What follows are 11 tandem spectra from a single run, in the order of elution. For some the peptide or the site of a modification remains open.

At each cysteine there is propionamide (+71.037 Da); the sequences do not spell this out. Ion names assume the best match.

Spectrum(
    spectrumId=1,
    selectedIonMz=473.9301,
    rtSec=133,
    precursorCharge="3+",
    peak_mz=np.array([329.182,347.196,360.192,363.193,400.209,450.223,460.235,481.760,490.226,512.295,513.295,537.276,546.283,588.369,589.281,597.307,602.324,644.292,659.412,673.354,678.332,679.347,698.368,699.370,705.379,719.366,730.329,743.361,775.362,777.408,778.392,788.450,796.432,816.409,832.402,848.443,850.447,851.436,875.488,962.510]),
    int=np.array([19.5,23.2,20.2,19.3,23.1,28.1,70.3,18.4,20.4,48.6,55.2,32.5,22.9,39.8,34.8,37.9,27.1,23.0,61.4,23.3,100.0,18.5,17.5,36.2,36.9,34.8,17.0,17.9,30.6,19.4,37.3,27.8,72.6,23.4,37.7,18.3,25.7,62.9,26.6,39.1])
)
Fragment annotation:
* 329.182 = y3-H2O
* 347.196 = y3
* 481.760 = y9++
* 537.276 = y10-H2O++
* 546.283 = y10++
* 588.369 = y5
* 659.412 = y6
* 743.361 = b7-H2O
* 788.450 = y7
* 832.402 = b8
* 875.488 = y8
* 962.510 = y9
Sequence: VKTESSEALKAEK
Confidence: 0.99
Modified residues: none | Theoretical neutral mass: 1418.7617 Da

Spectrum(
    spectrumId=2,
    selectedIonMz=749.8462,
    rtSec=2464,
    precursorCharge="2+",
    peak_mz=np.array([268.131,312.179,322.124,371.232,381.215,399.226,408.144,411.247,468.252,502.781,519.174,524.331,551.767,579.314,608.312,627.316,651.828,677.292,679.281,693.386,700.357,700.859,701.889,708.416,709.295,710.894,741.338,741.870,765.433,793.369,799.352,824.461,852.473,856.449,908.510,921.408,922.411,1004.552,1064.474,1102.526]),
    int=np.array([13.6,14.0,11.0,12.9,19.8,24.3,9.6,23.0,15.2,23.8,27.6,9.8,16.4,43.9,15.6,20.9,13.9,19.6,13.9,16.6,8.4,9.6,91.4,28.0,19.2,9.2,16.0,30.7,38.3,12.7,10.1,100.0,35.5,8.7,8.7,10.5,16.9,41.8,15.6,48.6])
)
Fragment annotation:
* 322.124 = b2
* 709.295 = y6
* 741.338 = p-NH3++
* 1064.474 = y9
Sequence: FCIQQVGDM[Oxidation]TNR
Confidence: 0.90
Modified residues: oxidation on M9 | Theoretical neutral mass: 1497.6704 Da

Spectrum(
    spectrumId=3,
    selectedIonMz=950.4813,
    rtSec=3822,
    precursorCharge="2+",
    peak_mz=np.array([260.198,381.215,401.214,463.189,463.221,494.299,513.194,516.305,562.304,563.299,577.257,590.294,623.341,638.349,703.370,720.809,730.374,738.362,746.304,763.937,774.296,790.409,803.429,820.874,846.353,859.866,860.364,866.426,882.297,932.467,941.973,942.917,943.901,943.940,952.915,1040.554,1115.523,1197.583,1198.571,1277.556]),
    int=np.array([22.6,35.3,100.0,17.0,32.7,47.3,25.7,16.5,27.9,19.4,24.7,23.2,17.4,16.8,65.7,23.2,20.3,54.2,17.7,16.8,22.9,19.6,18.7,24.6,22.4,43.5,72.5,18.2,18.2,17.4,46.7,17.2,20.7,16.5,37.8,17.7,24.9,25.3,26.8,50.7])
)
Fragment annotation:
* 260.198 = y2
* 590.294 = b5
* 638.349 = y5
* 703.370 = b6
* 790.409 = b7
* 820.874 = b14++
* 941.973 = p-NH3++
* 1197.583 = y10
Sequence: [Gln->pyro-Glu]-QVLEHLSQQSESQYLK
Confidence: 0.90
Modified residues: cyclisation to pyroglutamate on the N-terminus | Theoretical neutral mass: 1898.9374 Da

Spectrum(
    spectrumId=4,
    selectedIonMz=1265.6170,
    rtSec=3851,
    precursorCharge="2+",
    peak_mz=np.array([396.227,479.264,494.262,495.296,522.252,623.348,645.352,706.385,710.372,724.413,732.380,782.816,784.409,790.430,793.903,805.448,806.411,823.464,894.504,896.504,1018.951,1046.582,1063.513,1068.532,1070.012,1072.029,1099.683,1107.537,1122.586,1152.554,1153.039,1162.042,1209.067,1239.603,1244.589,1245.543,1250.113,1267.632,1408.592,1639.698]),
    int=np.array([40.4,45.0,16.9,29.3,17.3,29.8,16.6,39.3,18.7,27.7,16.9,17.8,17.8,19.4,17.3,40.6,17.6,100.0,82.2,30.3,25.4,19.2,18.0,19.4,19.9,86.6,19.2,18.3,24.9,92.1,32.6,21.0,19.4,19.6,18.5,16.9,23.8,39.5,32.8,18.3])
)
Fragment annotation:
* 396.227 = b4
* 495.296 = b5
* 623.348 = b6
* 706.385 = b7-H2O
* 805.448 = b8-H2O
* 823.464 = b8
* 894.504 = b9
* 1122.586 = b11
Sequence: NLPAVQTVAPMPEDSAENM[Oxidation]SITAK
Confidence: 0.75
Competing matches: NLPAVQTVAPM[Oxidation]PEDSAENMSITAK (confidence 0.15)
Positional isomers that this scan does not fully resolve.

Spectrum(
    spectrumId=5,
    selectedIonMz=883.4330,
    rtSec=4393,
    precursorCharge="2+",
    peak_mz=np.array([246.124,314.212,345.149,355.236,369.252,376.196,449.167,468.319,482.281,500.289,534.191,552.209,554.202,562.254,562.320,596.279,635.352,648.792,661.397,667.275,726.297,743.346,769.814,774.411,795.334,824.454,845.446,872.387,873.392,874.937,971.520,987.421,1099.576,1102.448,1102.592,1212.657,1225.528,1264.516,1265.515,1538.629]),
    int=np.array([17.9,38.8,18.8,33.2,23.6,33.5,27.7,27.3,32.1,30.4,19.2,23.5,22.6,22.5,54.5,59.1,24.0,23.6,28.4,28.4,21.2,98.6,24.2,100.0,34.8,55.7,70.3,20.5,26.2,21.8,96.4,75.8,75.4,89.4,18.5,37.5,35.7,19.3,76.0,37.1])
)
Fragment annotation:
* 562.320 = y5
* 661.397 = y6
* 667.275 = b5
* 795.334 = b6
* 824.454 = y7
* 971.520 = y8
* 1099.576 = y9
* 1212.657 = y10
Sequence: YTDCLQFYVNSTLK
Confidence: 0.90
Modified residues: only the fixed ones | Theoretical neutral mass: 1764.8393 Da
Probable second peptide in the scan: LISWYDNEFGYSNR/2 at m/z 882.41, with y3 376.196, b4 500.289, y5 596.279, y6 743.346, y7 872.387, y10 1264.516

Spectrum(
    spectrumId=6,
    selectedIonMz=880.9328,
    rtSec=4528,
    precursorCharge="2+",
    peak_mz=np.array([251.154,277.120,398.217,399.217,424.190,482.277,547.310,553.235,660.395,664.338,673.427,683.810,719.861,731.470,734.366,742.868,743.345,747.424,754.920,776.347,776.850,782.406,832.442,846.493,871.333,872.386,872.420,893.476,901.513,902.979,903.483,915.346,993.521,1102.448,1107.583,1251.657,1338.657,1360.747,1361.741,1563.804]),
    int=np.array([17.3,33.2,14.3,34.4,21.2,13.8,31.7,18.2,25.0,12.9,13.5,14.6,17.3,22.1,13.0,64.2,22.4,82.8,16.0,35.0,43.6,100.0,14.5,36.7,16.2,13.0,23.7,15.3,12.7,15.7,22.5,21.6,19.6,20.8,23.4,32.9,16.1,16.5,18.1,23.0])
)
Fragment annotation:
* 277.120 = b2
* 424.190 = b3
* 547.310 = y5
* 553.235 = b4
* 660.395 = y6
* 734.366 = y13-NH3++
* 742.868 = y13++
* 747.424 = y7
* 846.493 = y8
* 872.420 = p-NH3++
* 915.346 = b7
* 993.521 = y9
* 1107.583 = y10
Sequence: FEFETNM[Oxidation]VSLEGLTK
Confidence: 0.99
Modified residues: oxidation on M7 | Theoretical neutral mass: 1759.8339 Da

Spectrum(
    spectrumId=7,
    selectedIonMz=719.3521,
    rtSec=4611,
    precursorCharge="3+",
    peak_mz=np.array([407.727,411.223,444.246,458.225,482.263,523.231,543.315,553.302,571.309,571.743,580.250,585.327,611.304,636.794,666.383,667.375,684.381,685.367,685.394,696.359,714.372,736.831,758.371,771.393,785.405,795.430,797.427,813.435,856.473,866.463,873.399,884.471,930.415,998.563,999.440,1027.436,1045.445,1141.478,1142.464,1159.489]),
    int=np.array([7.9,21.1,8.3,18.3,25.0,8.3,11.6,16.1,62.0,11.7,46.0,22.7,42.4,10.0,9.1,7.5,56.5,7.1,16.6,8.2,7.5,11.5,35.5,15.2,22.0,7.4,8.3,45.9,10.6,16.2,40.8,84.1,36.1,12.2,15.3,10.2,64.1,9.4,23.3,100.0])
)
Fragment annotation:
* 571.309 = y5-NH3
* 636.794 = b12++
* 685.394 = y6
* 813.435 = y8
* 884.471 = y9
Sequence: [Acetyl]-GRVGGM[Oxidation]AQPM[Oxidation]GRAGAPKPMGR
Confidence: 0.55

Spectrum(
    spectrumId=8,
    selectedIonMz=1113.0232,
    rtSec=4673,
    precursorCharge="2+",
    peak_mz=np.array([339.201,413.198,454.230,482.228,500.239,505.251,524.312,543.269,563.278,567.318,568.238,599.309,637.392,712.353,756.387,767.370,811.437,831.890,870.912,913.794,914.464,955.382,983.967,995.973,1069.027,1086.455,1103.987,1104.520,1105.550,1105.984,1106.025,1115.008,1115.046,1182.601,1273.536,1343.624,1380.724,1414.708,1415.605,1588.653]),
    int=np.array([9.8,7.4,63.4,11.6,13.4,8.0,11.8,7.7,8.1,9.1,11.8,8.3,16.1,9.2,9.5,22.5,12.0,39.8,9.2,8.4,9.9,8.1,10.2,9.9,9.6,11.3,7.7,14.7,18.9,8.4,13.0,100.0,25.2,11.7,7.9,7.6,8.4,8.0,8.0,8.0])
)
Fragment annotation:
* 524.312 = y4
* 568.238 = b5-H2O
* 637.392 = y5
* 811.437 = y6
* 955.382 = b9-H2O
* 995.973 = y17++
* 1104.520 = p-NH3++
* 1380.724 = y11
* 1588.653 = b14
Sequence: SFSYTGDSQAQELCLYLTK
Confidence: 0.90
Modified residues: only the fixed ones | Theoretical neutral mass: 2224.0358 Da

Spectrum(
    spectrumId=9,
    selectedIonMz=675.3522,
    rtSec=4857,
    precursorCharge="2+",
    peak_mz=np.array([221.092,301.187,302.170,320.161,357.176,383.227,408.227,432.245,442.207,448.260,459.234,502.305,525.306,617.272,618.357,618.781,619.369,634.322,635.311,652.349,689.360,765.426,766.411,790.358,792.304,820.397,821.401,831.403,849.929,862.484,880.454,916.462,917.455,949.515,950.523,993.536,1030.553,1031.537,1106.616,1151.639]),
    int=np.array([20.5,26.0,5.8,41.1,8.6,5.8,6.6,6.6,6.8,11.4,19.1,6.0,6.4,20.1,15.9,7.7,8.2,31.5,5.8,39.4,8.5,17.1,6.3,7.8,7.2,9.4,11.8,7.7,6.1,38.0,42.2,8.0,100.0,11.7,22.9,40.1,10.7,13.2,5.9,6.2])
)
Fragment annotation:
* 357.176 = b3
* 618.357 = y6
* 765.426 = y7
* 880.454 = y8
* 993.536 = y9
* 1106.616 = y10
Sequence: NELLDFTASLAR
Confidence: 0.90
Modified residues: none | Theoretical neutral mass: 1348.6987 Da
Probable second peptide in the scan: SITVSPIPFFNK/2 at m/z 675.38, with b3 302.170, y3 408.227, y5 652.349, y7 862.484, y8 949.515

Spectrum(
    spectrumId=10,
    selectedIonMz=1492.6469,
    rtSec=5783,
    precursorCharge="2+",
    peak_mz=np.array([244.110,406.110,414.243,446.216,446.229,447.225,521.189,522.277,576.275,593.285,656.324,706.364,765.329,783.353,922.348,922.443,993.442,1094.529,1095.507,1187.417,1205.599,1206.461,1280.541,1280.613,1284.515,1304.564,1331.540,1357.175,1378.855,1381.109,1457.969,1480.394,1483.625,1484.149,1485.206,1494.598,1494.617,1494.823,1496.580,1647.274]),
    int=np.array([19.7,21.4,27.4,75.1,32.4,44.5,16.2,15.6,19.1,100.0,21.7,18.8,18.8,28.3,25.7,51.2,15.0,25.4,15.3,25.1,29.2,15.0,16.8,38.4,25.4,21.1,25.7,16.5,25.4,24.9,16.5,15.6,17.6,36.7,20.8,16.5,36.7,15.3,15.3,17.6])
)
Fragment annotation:
* 446.216 = y3
* 593.285 = y4
* 706.364 = y5
* 765.329 = b7-H2O
* 783.353 = b7
* 922.443 = y7
* 1094.529 = y9
* 1280.541 = y20++
* 1280.613 = y10
* 1284.515 = b11-H2O
* 1483.625 = p-H2O++
* 1484.149 = p-NH3++
Sequence: EPVVNDEMCDVCEVWTAESLFPCR
Confidence: 0.90
Modified residues: only the fixed ones | Theoretical neutral mass: 2983.2860 Da

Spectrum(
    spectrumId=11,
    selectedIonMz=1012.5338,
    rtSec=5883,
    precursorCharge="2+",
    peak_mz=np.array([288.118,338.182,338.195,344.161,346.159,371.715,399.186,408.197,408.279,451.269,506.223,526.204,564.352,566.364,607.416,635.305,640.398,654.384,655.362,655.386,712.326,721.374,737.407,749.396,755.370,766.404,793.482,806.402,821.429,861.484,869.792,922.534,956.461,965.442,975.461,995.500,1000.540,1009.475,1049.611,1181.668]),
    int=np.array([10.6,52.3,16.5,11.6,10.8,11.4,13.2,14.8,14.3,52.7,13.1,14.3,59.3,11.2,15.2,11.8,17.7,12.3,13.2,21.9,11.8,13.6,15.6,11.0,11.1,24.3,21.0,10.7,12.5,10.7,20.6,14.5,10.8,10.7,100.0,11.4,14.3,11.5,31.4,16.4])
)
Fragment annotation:
* 338.182 = b3
* 451.269 = b4
* 749.396 = b8-H2O
Sequence: LSHISTAGTLAQPFAASVPR
Confidence: 0.60

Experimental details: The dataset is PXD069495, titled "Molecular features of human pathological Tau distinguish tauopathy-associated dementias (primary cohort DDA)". The sample was obtained from Homo sapiens. Sample details: material: cerebral cortex; clinical group: chronic traumatic encephalopathy; extract: sarkosyl-insoluble fraction. The digesting enzyme was trypsin. Source instrument: timsTOF Pro.